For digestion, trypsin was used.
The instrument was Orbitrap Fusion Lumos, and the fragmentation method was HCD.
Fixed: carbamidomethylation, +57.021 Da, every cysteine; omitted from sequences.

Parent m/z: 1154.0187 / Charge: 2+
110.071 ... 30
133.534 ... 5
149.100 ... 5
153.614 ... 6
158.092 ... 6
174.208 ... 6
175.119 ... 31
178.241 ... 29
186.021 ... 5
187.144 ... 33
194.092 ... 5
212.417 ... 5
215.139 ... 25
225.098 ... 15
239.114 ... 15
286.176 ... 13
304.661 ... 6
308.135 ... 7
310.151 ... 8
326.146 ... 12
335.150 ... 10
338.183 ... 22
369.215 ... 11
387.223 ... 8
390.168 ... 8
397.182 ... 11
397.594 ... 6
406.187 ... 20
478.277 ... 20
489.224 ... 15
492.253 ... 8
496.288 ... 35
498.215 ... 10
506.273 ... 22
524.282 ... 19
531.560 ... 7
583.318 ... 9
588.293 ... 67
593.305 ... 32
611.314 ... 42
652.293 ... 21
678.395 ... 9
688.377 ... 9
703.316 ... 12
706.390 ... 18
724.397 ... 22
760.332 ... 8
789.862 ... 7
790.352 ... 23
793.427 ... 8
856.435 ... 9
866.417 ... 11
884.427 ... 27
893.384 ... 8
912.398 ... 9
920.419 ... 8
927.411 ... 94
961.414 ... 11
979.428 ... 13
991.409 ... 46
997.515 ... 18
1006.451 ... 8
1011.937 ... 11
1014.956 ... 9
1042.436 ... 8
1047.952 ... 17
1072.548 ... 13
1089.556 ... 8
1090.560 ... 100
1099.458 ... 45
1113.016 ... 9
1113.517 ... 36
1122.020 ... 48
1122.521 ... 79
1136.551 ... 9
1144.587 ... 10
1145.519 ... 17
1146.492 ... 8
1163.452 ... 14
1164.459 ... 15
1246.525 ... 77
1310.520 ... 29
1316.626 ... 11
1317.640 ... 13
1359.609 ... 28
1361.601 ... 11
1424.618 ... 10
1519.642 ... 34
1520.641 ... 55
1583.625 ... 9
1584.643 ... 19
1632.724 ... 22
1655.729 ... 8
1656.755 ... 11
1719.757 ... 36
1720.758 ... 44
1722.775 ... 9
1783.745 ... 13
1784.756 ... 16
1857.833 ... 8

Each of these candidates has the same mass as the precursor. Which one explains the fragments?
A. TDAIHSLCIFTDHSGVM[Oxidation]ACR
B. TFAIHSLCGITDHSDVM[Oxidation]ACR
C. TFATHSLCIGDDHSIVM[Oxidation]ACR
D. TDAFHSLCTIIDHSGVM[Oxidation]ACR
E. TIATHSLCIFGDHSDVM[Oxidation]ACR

Answer: E, TIATHSLCIFGDHSDVM[Oxidation]ACR. Matching the b and y ions to the spectrum gives 5 for A, 7 for B, 5 for C, 5 for D and 20 for E.

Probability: 0.99
Peak annotations: 110.071 (imm. H); 158.092 (y1-NH3); 175.119 (y1); 187.144 (a2); 215.139 (b2); 286.176 (b3); 308.135 (internal THS-H2O); 310.151 (internal ATH); 326.146 (internal THS); 335.150 (y2); 338.183 (internal HSL); 369.215 (b4-H2O); 387.223 (b4); 397.182 (internal ATHS); 406.187 (y3); 489.224 (y4-CH4SO); 496.288 (a5); 498.215 (internal HSLC); 506.273 (b5-H2O); 524.282 (b5); 583.318 (a6); 588.293 (y5-CH4SO); 593.305 (b6-H2O); 611.314 (b6); 652.293 (y5); 703.316 (y6-CH4SO); 706.390 (b7-H2O); 724.397 (b7); 790.352 (y7-CH4SO); 856.435 (a8); 866.417 (b8-H2O); 884.427 (b8); 927.411 (y8-CH4SO); 991.409 (y8); 997.515 (b9); 1042.436 (y9-CH4SO); 1099.458 (y10-CH4SO); 1122.020 (precursor-CH4SO++); 1122.521 (precursor-CH4SO++ M+1); 1144.587 (b10); 1145.519 (precursor-NH3++); 1163.452 (y10); 1164.459 (y10 M+1); 1246.525 (y11-CH4SO); 1310.520 (y11); 1316.626 (b12); 1317.640 (b12 M+1); 1359.609 (y12-CH4SO); 1519.642 (y13-CH4SO); 1520.641 (y13-CH4SO M+1); 1583.625 (y13); 1632.724 (y14-CH4SO); 1655.729 (b15); 1719.757 (y15-CH4SO); 1720.758 (y15-CH4SO M+1); 1783.745 (y15); 1784.756 (y15 M+1)